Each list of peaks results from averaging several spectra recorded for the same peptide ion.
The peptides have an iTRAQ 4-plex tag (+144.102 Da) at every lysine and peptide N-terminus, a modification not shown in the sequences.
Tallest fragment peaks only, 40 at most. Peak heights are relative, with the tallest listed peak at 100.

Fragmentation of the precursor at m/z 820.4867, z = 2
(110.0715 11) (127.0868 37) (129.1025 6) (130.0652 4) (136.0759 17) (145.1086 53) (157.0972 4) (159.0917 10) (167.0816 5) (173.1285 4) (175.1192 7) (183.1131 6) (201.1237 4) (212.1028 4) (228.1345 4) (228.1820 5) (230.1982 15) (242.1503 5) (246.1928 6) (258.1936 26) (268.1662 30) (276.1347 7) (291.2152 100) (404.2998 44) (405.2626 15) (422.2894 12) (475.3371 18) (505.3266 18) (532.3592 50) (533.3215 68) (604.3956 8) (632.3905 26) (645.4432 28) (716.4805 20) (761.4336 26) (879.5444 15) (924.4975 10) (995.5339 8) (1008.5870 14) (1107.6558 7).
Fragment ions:
Imm-Y 136.0759
cleaved tag 145.1086
int(QV) 228.1345
a1 230.1982
int(ALG) 242.1503
b1 258.1936
int(FQ) 276.1347
y1 291.2152
y2 404.2998
b2 405.2626
y3 475.3371
a3 505.3266
y4 532.3592
b3 533.3215
a4 604.3956
b4 632.3905
y5 645.4432
y6 716.4805
b5 761.4336
y7 879.5444
b6 924.4975
b7 995.5339
y8 1008.5870
y9 1107.6558
Proposed peptide: LFQVEYALGAIK
Match confidence: 99%
Calculated mass: 1638.9589 Da | Explained intensity: 80%

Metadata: Sample: Plasmodium falciparum. Fragmentation technique: HCD.